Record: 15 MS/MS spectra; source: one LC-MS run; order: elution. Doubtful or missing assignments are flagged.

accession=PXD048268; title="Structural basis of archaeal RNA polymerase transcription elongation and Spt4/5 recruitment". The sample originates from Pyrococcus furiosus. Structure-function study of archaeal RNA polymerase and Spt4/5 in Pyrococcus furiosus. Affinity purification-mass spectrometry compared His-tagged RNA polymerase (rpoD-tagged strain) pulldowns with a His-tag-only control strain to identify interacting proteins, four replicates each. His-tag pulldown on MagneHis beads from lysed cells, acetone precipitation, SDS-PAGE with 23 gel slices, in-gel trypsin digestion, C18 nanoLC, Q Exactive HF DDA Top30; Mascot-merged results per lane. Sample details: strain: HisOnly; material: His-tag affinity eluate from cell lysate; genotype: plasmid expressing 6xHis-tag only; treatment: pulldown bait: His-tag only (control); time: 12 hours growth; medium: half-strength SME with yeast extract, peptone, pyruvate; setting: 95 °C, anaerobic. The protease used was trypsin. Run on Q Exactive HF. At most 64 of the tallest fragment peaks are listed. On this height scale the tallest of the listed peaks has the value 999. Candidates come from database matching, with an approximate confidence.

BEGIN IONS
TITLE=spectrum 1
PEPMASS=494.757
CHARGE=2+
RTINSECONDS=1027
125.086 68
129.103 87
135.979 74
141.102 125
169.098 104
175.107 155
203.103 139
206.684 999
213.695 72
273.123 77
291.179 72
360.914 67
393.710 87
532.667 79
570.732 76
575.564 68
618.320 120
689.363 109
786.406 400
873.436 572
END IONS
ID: no reliable match

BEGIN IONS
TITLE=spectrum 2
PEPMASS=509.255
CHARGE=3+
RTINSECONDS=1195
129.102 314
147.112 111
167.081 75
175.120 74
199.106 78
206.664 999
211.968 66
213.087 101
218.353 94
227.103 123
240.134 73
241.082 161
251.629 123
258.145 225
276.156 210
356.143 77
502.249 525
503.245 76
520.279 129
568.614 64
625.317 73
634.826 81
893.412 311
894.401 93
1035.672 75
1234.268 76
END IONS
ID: EEEVRPGNIPEEK
Estimated probability: 90%
Elemental formula: C64H104N18O25
Taxon: Pyrococcus furiosus
Fragment assignments: {"502.25": "y4", "129.10": "y1-H2O", "893.41": "b8-H2O", "258.15": "y2-H2O", "276.16": "y2", "241.08": "b2-H2O", "520.28": "y9++", "251.63": "y4++", "227.10": "internal PE", "147.11": "y1", "894.40": "b8-NH3", "199.11": "internal PE-CO", "356.14": "internal PEE", "503.25": "precursor-H2O+++"}

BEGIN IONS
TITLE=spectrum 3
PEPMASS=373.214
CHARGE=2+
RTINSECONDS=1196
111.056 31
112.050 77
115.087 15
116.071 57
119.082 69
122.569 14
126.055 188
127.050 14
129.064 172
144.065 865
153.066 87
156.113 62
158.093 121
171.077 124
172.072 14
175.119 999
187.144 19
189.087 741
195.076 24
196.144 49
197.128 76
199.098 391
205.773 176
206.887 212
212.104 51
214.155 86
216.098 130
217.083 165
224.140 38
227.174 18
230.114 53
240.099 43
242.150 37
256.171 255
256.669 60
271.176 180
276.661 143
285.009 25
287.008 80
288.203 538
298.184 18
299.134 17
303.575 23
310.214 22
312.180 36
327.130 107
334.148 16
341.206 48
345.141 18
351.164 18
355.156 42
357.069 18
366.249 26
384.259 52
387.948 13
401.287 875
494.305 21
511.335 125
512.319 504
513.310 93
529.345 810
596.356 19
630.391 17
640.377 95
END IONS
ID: no confident match

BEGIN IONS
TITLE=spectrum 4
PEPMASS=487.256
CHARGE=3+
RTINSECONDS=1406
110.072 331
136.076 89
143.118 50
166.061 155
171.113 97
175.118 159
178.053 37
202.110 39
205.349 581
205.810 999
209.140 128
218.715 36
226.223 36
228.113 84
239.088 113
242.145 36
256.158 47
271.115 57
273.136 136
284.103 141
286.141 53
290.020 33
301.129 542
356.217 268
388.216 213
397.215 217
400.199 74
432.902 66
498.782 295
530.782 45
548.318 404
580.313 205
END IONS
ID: YHVAVDISPM[Oxidation]RR
Estimated probability: 90%
Elemental formula: C63H102N20O18S
Taxon: Pyrococcus furiosus
Fragment assignments: {"301.13": "b2", "548.32": "y10-CH4SO++", "110.07": "immonium H", "498.78": "y9-CH4SO++", "356.22": "y6-CH4SO++", "388.22": "y6++", "580.31": "y10++", "175.12": "y1", "273.14": "a2", "136.08": "immonium Y", "400.20": "b3", "432.90": "y11+++", "286.14": "internal AVD", "530.78": "y9++"}

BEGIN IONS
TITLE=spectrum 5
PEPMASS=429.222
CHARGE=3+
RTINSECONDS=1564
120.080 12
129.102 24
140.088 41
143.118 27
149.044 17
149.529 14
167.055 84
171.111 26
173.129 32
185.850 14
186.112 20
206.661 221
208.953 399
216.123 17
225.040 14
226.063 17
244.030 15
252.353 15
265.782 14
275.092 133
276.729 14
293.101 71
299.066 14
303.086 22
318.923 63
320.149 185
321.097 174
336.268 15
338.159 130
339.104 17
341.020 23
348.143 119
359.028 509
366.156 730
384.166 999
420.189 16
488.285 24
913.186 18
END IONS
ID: no reliable match

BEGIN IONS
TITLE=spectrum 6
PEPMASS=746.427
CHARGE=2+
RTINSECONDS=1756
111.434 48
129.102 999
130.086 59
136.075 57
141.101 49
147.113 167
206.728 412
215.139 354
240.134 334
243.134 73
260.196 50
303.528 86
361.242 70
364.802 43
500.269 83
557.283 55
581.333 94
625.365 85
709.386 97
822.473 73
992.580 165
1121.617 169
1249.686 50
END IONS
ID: LEKEGIIQGYTIK
Estimated probability: 99%
Elemental formula: C68H114N16O21
Fragment assignments: {"129.10": "y1-H2O", "215.14": "a2", "1121.62": "y10", "147.11": "y1", "992.58": "y9", "709.39": "y6", "581.33": "y5", "625.37": "y11++", "500.27": "b4", "822.47": "y7", "243.13": "b2", "361.24": "y3", "130.09": "y1-NH3", "136.08": "immonium Y", "557.28": "b5", "260.20": "y2"}

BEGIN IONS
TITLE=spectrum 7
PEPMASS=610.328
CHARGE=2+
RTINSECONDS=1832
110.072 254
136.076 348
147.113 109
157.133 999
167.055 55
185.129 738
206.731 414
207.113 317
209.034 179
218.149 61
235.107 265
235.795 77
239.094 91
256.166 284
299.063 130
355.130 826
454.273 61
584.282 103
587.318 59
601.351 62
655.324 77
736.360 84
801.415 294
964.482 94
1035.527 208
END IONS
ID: AIAYAEFVHAK
Estimated probability: 99%
Elemental formula: C58H86N14O15
Taxon: Pyrococcus furiosus
Fragment assignments: {"157.13": "a2", "185.13": "b2", "136.08": "immonium Y", "207.11": "internal AY-CO", "801.42": "y7", "256.17": "b3", "235.11": "internal AY", "110.07": "immonium H", "1035.53": "y9", "147.11": "y1", "964.48": "y8", "601.35": "y5", "218.15": "y2", "454.27": "y4"}

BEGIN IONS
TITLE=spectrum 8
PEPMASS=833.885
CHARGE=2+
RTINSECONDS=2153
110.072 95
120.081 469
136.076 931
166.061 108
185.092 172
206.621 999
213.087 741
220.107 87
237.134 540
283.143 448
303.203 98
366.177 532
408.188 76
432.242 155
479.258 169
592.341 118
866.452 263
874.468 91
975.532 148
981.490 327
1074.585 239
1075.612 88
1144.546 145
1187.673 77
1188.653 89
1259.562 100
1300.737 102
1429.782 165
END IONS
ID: FYPDYDGYTIEGVK
Estimated probability: 90%
Elemental formula: C79H107N15O25
Taxon: Pyrococcus furiosus
Fragment assignments: {"136.08": "immonium Y", "120.08": "immonium F", "283.14": "a2", "981.49": "y9", "866.45": "y8", "432.24": "y4", "1144.55": "y10", "1259.56": "y11", "303.20": "y3", "408.19": "b3"}
Another precursor seems to contribute: VHELIVTSPYGVVPR (2+, m/z 833.47): b2 237.13, b3 366.18, b4 479.26, b5 592.34, y8 874.47, y10 1074.59, y11 1187.67

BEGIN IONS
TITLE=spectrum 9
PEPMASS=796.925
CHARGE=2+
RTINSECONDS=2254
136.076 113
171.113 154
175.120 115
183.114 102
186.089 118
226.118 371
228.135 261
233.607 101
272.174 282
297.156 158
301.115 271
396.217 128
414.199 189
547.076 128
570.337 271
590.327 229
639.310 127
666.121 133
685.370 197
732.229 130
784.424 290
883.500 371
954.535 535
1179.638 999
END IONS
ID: LGGADPQAVVDNLAPR
Estimated probability: 99%
Elemental formula: C68H113N21O23
Fragment assignments: {"1179.64": "y11", "954.54": "y9", "226.12": "internal PQ", "883.50": "y8", "784.42": "y7", "272.17": "y2", "301.12": "internal GGAD", "570.34": "y5", "228.14": "b3", "590.33": "y11++", "685.37": "y6", "414.20": "b5", "297.16": "internal PQA", "171.11": "b2", "639.31": "b7", "186.09": "internal GGA", "175.12": "y1"}

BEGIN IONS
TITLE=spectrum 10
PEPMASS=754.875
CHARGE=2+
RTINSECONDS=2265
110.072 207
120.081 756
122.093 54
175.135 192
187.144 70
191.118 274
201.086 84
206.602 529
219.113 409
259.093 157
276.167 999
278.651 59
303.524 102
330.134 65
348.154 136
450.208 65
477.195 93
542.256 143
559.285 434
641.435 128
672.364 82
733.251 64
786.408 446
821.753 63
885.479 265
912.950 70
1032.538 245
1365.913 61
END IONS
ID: FAEEFVNLPADTR
Estimated probability: 99%
Elemental formula: C68H101N17O22
Taxon: Pyrococcus furiosus
Fragment assignments: {"276.17": "y2", "120.08": "immonium F", "786.41": "y7", "559.29": "y5", "219.11": "b2", "191.12": "a2", "885.48": "y8", "1032.54": "y9", "259.09": "internal EE", "542.26": "y5-NH3", "348.15": "b3", "477.20": "b4", "201.09": "internal AE", "672.36": "y6"}

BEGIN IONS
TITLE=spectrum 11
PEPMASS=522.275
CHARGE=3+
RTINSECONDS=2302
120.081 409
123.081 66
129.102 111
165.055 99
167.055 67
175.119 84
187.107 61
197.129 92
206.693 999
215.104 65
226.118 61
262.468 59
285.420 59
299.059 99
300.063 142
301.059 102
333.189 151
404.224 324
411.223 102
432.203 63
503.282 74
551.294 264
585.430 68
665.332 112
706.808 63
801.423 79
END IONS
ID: DKFPVVDVNFASAR
Estimated probability: 90%
Elemental formula: C71H109N19O21
Taxon: Pyrococcus furiosus
Fragment assignments: {"120.08": "immonium F", "404.22": "y4", "551.29": "y5", "333.19": "y3", "665.33": "y6", "411.22": "internal PVVD", "175.12": "y1", "801.42": "b7", "226.12": "b2-H2O"}

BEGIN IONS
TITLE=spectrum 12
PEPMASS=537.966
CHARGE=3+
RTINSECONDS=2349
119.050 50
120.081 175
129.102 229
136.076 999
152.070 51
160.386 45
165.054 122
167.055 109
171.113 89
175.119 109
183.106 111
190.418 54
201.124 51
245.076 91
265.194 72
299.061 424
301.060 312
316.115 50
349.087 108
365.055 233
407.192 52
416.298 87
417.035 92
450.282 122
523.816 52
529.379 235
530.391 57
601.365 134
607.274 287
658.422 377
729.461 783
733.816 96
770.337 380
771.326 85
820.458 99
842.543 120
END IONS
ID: KDEAYYIAEILRK
Estimated probability: 99%
Elemental formula: C74H118N18O22
Taxon: Pyrococcus furiosus
Fragment assignments: {"136.08": "immonium Y", "729.46": "y6", "770.34": "b6", "658.42": "y5", "607.27": "b5", "529.38": "y4", "129.10": "y1-H2O", "842.54": "y7", "245.08": "internal DE", "416.30": "y3", "265.19": "y4++", "316.12": "internal DEA"}

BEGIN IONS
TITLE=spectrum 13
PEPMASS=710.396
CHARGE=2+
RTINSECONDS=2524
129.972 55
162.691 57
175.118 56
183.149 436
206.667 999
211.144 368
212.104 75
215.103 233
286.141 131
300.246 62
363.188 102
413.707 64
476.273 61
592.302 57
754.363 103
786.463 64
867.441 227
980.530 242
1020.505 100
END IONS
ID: ASAPIILYDISEK
Estimated probability: 90%
Elemental formula: C65H106N14O21
Taxon: Pyrococcus furiosus
Fragment assignments: {"980.53": "y8", "867.44": "y7", "754.36": "y6", "363.19": "y3", "212.10": "b3-H2O", "476.27": "y4"}

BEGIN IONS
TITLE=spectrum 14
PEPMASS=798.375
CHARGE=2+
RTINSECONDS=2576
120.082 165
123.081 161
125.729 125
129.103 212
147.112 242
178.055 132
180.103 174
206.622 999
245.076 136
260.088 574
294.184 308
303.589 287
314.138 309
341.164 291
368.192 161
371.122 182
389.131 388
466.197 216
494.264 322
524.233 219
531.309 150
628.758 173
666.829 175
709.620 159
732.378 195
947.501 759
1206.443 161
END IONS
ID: SGDEIM[Oxidation]PGWIAEFK
Estimated probability: 90%
Elemental formula: C72H106N16O23S
Taxon: Pyrococcus furiosus
Fragment assignments: {"947.50": "y8", "260.09": "b3", "389.13": "b4", "494.26": "y4", "294.18": "y2", "341.16": "internal PGW", "147.11": "y1", "129.10": "y1-H2O", "371.12": "b4-H2O", "120.08": "immonium F"}

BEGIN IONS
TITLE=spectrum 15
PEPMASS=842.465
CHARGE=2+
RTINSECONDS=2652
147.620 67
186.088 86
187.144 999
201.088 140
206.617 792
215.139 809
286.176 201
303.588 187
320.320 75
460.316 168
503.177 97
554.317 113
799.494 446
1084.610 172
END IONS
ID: TLAENAGLDPIETLVK
Estimated probability: 90%
Elemental formula: C74H126N18O26
Taxon: Pyrococcus furiosus
Fragment assignments: {"187.14": "a2", "215.14": "b2", "799.49": "y7", "286.18": "b3", "460.32": "y4", "201.09": "internal AE", "554.32": "internal PIETL", "186.09": "internal NA"}